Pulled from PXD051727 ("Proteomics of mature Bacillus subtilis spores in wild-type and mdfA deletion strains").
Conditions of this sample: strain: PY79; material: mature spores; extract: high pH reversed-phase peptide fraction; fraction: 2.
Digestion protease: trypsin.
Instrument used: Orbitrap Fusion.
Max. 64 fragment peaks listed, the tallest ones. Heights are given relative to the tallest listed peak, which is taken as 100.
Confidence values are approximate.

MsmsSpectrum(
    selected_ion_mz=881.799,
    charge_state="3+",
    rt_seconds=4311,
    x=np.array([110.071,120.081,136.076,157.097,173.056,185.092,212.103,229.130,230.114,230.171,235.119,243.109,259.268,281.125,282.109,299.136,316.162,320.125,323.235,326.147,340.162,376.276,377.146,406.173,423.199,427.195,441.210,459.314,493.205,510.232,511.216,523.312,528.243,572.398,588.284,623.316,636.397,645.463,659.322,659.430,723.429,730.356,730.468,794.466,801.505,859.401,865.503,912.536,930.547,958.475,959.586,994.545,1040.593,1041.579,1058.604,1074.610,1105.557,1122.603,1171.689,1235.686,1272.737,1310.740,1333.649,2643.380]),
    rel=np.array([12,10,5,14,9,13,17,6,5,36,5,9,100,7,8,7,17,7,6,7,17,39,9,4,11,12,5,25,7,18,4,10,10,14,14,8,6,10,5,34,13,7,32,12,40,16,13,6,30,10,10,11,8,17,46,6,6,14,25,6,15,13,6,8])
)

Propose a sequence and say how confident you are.
(tmt)-ENDAAEVFIDHVDQADIRK(tmt)
Reliability: secure

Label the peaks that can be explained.
110.071 -> imm H; 120.081 -> imm F; 230.171 -> cleaved tag; 323.235 -> y3^2; 376.276 -> y1; 588.284 -> b3; 645.463 -> y3; 659.322 -> b4; 730.356 -> b5; 859.401 -> b6; 958.475 -> b7; 959.586 -> y6; 1074.610 -> y7; 1310.740 -> y9; 1333.649 -> b10; 2643.380 -> parent

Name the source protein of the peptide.
Uncharacterized protein YhcB (yhcB, P54586), residues 27 to 45.

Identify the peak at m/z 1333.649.
The peak at m/z 1333.649 is b10: the first 10 residues (ENDAAEVFID), charge 1+.